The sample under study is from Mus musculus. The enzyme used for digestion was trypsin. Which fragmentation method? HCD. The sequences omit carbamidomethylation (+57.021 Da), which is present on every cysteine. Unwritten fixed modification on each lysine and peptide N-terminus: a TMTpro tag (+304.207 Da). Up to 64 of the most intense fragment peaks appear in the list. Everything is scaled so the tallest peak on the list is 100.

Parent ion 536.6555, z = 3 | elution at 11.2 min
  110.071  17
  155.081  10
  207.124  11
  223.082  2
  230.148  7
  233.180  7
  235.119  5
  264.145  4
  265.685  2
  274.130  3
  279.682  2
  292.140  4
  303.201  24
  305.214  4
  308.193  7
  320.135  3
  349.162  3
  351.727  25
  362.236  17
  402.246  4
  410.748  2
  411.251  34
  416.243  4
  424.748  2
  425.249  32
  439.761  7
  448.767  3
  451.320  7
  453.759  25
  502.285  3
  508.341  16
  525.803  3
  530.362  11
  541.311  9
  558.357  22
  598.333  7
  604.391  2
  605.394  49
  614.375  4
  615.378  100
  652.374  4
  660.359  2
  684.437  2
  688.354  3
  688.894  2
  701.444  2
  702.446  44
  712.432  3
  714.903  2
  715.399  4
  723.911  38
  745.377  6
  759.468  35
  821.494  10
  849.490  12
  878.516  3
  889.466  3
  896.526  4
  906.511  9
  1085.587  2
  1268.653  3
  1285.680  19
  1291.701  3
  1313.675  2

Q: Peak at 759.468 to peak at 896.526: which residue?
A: Delta = 137.058; match: histidine (H) (residue mass 137.059).

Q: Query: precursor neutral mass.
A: 1606.945 Da, calculated as (m/z − 1.00728) × 3.

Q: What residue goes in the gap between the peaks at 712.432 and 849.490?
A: The gap amounts to 137.058; the matching residue is histidine (H) at residue mass 137.059.

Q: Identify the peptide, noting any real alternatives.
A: GPVGPHGPPGK (99%)

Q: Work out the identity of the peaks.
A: 110.071 is imm(H) | 155.081 is GP internal | 207.124 is PH-CO internal | 235.119 is PH internal | 292.140 is GPH internal | 303.201 is y3++ | 305.214 is whole tag | 349.162 is GPHG internal | 351.727 is y4++ | 362.236 is b1 | 416.243 is b6-H2O++ | 425.249 is b6++ | 448.767 is y6++ | 451.320 is y1 | 453.759 is b7++ | 502.285 is b8++ | 508.341 is y2 | 525.803 is y8++ | 530.362 is a3 | 558.357 is b3 | 605.394 is y3 | 615.378 is b4 | 684.437 is y4-H2O | 702.446 is y4 | 712.432 is b5 | 759.468 is y5 | 821.494 is a6 | 849.490 is b6 | 878.516 is a7 | 896.526 is y6 | 906.511 is b7

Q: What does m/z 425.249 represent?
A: m/z 425.249 is identified as b6++, representing the first 6 residues (GPVGPH), charge 2+.